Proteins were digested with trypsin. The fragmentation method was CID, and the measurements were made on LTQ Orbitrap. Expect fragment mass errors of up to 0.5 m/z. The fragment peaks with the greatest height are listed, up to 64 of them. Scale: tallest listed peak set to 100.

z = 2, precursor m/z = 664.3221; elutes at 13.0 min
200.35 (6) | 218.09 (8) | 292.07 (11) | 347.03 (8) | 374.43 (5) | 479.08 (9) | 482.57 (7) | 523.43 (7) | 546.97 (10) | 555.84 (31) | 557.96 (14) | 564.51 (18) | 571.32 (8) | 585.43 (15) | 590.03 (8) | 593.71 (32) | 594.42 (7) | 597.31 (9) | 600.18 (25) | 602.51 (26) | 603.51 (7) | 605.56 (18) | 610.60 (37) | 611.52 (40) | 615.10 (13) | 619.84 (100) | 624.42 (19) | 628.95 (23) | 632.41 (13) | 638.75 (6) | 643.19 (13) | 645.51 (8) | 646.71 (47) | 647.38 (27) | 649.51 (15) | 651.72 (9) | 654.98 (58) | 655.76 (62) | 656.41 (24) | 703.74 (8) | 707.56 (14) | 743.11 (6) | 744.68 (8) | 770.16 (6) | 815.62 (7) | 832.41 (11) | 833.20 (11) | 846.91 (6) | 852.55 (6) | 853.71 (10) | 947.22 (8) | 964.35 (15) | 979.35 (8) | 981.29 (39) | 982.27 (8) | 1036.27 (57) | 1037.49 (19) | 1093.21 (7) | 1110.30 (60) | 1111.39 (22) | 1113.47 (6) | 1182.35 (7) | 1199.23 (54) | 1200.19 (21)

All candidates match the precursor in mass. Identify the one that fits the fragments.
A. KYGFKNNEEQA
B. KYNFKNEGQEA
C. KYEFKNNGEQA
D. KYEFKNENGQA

Answer: A, KYGFKNNEEQA.

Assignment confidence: 0.99
Identified fragments: 218.09 y2 | 292.07 b2 | 347.03 y3 | 479.08 b4-NH3 | 555.84 b9++ | 590.03 y5 | 600.18 y10++ | 619.84 b10++ | 624.42 b5 | 654.98 prec-H2O++ | 832.41 y7 | 964.35 b8-NH3 | 979.35 y8 | 981.29 b8 | 982.27 b8 isotope | 1036.27 y9 | 1093.21 b9-NH3 | 1110.30 b9 | 1111.39 b9 isotope | 1182.35 y10-NH3 | 1199.23 y10 | 1200.19 y10 isotope